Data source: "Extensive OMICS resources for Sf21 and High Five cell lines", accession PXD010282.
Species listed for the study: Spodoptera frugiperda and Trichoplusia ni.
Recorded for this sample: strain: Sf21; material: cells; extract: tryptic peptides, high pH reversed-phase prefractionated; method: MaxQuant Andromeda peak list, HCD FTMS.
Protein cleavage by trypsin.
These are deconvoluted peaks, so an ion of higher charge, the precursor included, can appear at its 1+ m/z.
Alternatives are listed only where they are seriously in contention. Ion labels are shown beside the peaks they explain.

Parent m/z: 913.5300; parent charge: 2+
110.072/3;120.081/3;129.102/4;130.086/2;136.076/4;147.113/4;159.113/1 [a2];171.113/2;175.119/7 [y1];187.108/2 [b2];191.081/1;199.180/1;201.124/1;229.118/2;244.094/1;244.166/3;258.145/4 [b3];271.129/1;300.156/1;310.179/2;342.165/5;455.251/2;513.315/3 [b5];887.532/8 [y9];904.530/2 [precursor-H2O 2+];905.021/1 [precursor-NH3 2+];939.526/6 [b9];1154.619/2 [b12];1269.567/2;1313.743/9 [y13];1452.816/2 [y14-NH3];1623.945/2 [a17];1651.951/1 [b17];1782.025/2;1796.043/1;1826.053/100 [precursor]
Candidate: SVAVRPTIDSAGLSALIR [highly likely]
Precursor error: +1.8 ppm | Matched intensity: 76% | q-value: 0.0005